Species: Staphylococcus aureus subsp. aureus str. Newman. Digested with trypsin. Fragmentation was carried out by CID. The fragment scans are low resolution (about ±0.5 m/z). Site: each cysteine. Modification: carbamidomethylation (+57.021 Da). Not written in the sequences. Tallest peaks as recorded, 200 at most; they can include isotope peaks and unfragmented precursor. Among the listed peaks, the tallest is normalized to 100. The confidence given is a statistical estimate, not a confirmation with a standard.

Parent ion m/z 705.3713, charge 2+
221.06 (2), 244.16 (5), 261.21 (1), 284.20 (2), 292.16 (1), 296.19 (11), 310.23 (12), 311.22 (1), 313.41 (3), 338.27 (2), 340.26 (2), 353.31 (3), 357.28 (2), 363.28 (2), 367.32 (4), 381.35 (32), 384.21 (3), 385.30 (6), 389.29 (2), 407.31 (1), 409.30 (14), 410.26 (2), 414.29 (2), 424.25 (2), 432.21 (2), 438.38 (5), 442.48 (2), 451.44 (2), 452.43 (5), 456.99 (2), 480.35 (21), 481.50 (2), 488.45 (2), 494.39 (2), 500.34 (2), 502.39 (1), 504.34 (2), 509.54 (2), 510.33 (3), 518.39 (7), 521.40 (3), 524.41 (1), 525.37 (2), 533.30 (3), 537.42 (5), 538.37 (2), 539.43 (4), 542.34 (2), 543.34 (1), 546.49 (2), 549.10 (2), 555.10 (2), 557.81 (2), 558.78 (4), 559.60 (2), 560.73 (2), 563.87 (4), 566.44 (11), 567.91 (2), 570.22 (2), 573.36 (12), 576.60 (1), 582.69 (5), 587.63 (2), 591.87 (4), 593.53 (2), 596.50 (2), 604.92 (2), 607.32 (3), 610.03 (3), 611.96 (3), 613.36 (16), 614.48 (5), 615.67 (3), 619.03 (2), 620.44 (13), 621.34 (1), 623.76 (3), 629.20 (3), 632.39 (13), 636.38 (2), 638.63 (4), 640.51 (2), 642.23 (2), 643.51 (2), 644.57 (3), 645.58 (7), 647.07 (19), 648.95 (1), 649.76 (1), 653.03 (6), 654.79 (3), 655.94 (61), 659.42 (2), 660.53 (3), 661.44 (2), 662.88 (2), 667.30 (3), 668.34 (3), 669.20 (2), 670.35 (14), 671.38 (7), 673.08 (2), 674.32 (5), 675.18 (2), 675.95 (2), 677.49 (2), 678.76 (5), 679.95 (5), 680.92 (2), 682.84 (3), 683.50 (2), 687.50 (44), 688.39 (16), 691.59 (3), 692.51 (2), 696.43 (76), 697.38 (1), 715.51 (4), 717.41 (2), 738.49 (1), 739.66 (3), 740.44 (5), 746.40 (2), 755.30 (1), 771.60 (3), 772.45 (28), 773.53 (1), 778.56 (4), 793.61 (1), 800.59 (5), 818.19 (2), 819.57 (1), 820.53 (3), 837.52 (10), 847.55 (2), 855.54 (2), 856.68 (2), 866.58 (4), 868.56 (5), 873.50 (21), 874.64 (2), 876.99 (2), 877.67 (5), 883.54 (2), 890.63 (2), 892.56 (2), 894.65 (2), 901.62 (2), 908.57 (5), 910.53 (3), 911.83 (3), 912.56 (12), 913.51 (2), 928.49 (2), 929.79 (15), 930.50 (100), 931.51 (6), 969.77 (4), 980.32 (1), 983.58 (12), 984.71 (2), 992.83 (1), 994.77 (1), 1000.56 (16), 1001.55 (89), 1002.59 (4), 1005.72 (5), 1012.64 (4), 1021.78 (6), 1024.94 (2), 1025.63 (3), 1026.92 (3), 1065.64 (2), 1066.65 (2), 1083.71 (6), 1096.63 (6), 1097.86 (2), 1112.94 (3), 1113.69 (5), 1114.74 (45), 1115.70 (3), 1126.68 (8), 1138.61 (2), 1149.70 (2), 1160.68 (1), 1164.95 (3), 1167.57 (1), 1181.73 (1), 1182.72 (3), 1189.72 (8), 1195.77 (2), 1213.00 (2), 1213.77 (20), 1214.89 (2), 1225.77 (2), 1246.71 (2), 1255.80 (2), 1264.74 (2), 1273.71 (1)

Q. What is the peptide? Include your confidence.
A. VPVIAGTGTNDTEK(+8.01) (0.99)

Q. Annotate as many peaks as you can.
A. 385.30 = y3+; 500.34 = y4+; 715.51 = y6+; 772.45 = y7+; 873.50 = y8+; 930.50 = y9+; 1001.55 = y10+; 1114.74 = y11+; 1213.77 = y12+; 655.94 = y13++; 296.19 = b3+; 409.30 = b4+; 480.35 = b5+; 537.42 = b6+; 910.53 = b10+; 1025.63 = b11+; 1126.68 = b12+; 367.32 = y3-H2O+; 912.56 = y9-H2O+; 983.58 = y10-H2O+; 1096.63 = y11-H2O+; 647.07 = y13-H2O++; 620.44 = b7-H2O+; 677.49 = b8-H2O+; 778.56 = b9-H2O+; 892.56 = b10-H2O+; 381.35 = a4+; 452.43 = a5+; 696.43 = precursor-H2O++; 410.26 = b4+ M+1; 481.50 = b5+ M+1; 538.37 = b6+ M+1; 621.34 = b7-H2O+ M+1; 773.53 = y7+ M+1; 874.64 = y8+ M+1; 931.51 = y9+ M+1; 984.71 = y10-H2O+ M+1; 1002.59 = y10+ M+1; 1115.70 = y11+ M+1; 1214.89 = y12+ M+1

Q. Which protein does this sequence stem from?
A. 4-hydroxy-tetrahydrodipicolinate synthase (dapA, A6QGU6), residues 73 to 86.

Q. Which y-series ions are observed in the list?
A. y3, y4, y6, y7, y8, y9, y10, y11, y12 and y13.

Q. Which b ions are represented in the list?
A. b3, b4, b5, b6, b10, b11 and b12.

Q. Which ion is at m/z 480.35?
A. That's b5+ at m/z 480.35, in other words the first 5 residues (VPVIA), charge 1+.